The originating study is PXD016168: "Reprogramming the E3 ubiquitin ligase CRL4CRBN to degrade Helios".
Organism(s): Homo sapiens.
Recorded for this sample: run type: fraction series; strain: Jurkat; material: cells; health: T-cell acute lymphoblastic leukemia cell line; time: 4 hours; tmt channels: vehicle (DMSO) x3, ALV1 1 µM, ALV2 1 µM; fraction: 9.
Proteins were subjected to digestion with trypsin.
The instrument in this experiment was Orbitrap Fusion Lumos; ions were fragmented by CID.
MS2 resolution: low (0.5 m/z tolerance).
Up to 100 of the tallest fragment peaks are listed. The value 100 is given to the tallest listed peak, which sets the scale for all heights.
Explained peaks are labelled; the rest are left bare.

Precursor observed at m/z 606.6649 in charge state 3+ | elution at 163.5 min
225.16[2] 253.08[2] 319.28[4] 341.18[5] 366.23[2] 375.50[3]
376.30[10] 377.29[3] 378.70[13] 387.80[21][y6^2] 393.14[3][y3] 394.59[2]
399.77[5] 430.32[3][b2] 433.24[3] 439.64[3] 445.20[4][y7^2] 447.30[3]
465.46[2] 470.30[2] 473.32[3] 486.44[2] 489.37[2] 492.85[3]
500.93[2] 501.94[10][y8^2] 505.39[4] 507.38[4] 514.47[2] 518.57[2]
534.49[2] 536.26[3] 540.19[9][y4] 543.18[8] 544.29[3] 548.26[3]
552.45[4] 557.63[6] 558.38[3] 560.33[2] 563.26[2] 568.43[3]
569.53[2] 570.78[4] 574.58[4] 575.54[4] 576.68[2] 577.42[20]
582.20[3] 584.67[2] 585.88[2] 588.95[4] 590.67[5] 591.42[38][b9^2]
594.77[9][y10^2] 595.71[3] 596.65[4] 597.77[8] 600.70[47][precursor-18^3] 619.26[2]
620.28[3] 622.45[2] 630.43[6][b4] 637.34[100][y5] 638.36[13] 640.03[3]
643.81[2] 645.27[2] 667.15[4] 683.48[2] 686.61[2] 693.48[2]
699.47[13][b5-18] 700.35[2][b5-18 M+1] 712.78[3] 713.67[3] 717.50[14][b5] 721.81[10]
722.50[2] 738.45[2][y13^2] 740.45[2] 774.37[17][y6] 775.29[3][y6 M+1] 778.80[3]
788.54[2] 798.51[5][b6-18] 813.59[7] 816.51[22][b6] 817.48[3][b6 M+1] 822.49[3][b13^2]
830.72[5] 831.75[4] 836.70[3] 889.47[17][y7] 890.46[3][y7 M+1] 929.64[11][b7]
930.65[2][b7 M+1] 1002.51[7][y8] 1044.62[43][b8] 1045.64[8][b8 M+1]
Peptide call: [TMT6plex]-LSLSSVLDHPFMSR, probability 99%
Chemical formula: C78[13C]4H133N20[15N]O23S; Monoisotopic mass: 1816.9708 Da; Share of listed intensity explained: 61%; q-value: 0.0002; From protein: Serine/threonine-protein kinase PLK4 (PLK4, O00444); Neutral mass: 1816.973 Da